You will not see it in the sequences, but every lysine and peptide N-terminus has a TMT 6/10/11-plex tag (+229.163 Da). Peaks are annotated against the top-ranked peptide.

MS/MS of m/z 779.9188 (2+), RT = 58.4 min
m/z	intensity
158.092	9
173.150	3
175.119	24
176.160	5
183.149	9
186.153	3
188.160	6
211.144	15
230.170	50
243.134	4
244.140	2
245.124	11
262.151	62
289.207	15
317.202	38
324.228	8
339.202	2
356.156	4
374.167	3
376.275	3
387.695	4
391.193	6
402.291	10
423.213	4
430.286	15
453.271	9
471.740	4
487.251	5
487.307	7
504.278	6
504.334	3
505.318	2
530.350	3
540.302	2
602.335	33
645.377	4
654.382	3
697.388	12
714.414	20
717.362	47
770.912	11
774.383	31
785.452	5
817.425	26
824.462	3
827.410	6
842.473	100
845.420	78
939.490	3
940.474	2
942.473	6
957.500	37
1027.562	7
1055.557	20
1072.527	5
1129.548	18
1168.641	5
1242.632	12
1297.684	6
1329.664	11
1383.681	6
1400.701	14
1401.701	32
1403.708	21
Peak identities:
mz,ion
842.47,y8
845.42,b7
262.15,y2
230.17,cleaved tag
717.36,b5
317.20,b1
957.50,y9
602.34,b4
774.38,b6
817.43,a7
175.12,y1
1055.56,b9
714.41,y6
1129.55,y11
211.14,internal PL
430.29,b2
289.21,a1
1242.63,y12
697.39,y6-NH3
245.12,y2-NH3
770.91,parent-H2O²⁺
402.29,a2
183.15,internal PL-CO
453.27,internal PLLE
158.09,y1-NH3
324.23,internal PLL
487.31,b3
1027.56,a9
942.47,b8
1297.68,b11
504.28,y4
391.19,y3
827.41,b7-H2O
785.45,y7
1168.64,b10
487.25,y4-NH3
1072.53,y10
243.13,internal LE
824.46,y8-H2O
939.49,y9-H2O
374.17,y3-NH3
244.14,y2-H2O
339.20,internal GAPL
940.47,y9-NH3
540.30,internal PLLES
Top hit: SLGDDGAPLLESR - 99%
Mods: only the fixed ones
Molecular formula: C63[13C]4H112N17[15N]O24
Explained intensity: 86%
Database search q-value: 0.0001
Species: Drosophila melanogaster
Observed mass: 1557.823 Da
Stretches of unproven order: none

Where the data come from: Sample species: Drosophila melanogaster. The sample: run type: fraction series; strain: w1118; material: thorax (skeletal muscle), male; mixed conditions: age 1 week and 8 weeks; fraction: 6. Digestion: trypsin. How were the spectra acquired? On Orbitrap Fusion, using HCD.